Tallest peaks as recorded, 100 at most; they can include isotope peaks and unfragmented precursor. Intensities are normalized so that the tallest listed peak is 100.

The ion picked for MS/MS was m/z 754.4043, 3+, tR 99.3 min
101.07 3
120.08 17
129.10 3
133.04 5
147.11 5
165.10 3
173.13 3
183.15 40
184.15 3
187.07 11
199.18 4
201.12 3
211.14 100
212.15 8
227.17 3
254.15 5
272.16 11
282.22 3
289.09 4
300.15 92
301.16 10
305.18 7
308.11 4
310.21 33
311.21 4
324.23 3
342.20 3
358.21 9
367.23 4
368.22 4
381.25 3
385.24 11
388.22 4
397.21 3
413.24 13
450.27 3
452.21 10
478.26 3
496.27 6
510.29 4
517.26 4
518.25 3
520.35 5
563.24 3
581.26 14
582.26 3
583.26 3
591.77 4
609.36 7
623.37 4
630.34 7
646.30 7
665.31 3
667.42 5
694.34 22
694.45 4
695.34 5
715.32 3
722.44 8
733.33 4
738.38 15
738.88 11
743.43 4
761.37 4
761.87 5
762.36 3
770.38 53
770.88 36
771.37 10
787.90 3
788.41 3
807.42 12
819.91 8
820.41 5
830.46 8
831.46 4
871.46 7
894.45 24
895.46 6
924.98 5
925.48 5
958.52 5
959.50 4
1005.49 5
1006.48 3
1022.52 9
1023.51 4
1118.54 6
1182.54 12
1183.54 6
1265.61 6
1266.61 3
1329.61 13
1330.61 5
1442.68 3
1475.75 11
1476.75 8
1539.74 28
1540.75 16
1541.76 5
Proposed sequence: ADLLPLVPLFC[Carbamidomethyl]QSLLEM[Oxidation]GTK [confident, 99%]
PTMs: carbamidomethylation on C11 and oxidation on M17 | Elemental formula: C102H169N23O30S2 | Calculated mass: 2260.1847 Da | Mass error: +2.8 ppm | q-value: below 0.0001 | Precursor neutral mass: 2260.191 Da | Residues whose order the peaks leave open: A1-D2, P8-L9, G18-T19
Peak identities: {"147.11": "y1", "305.18": "y3", "452.21": "y4", "581.26": "y5", "694.34": "y6", "807.42": "y7", "894.45": "y8", "1022.52": "y9", "1182.54": "y10", "591.77": "y10 2+", "1329.61": "y11", "665.31": "y11 2+", "1539.74": "y13", "770.38": "y13 2+", "819.91": "y14 2+", "924.98": "y16 2+", "187.07": "b2", "300.15": "b3", "413.24": "b4", "510.29": "b5", "623.37": "b6", "722.44": "b7", "129.10": "y1-H2O", "388.22": "y4-CH4SO", "517.26": "y5-CH4SO", "563.24": "y5-H2O", "630.34": "y6-CH4SO", "743.43": "y7-CH4SO", "830.46": "y8-CH4SO", "1005.49": "y9-NH3", "1118.54": "y10-CH4SO", "1265.61": "y11-CH4SO", "1475.75": "y13-CH4SO", "738.38": "y13-CH4SO 2+", "761.37": "y13-H2O 2+", "761.87": "y13-NH3 2+", "272.16": "a3", "385.24": "a4", "694.45": "a7", "173.13": "int SL-CO", "183.15": "int LP-CO", "199.18": "int LL-CO", "201.12": "int SL", "211.14": "int LP", "227.17": "int LL", "289.09": "int C[Carbamidomethyl]Q", "308.11": "int FC[Carbamidomethyl]", "310.21": "int PLV", "324.23": "int LLP", "342.20": "int DLL", "358.21": "int PLF", "520.35": "int PLVPL", "646.30": "int PLFC[Carbamidomethyl]Q", "733.33": "int PLFC[Carbamidomethyl]QS", "101.07": "immonium Q", "120.08": "immonium F", "133.04": "immonium C(cam)", "184.15": "int LP-CO isotope", "212.15": "int LP isotope", "301.16": "b3 isotope", "311.21": "int PLV isotope", "582.26": "y5 isotope", "695.34": "y6 isotope", "738.88": "y13-CH4SO 2+ isotope", "762.36": "y13-NH3 2+ isotope", "770.88": "y13 2+ isotope", "771.37": "y13 2+ 2nd isotope", "820.41": "y14 2+ isotope", "831.46": "y8-CH4SO isotope", "895.46": "y8 isotope", "925.48": "y16 2+ isotope", "1006.48": "y9-NH3 isotope", "1183.54": "y10 isotope", "1266.61": "y11-CH4SO isotope", "1330.61": "y11 isotope", "1476.75": "y13-CH4SO isotope", "1540.75": "y13 isotope", "1541.76": "y13 2nd isotope"}

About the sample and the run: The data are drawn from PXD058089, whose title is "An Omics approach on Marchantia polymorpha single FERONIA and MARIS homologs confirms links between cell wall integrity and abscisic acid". Derived from Marchantia polymorpha. The sample: run type: fraction series; material: thallus with rhizoids; pooled conditions: Tak-1, Tak-2, Mpfer-1, Mpmri-1; extract: strong cation exchange fractionation; fraction: SCX fraction 8. Digested with trypsin. The fragmentation method was HCD, and the measurements were made on Q Exactive Plus.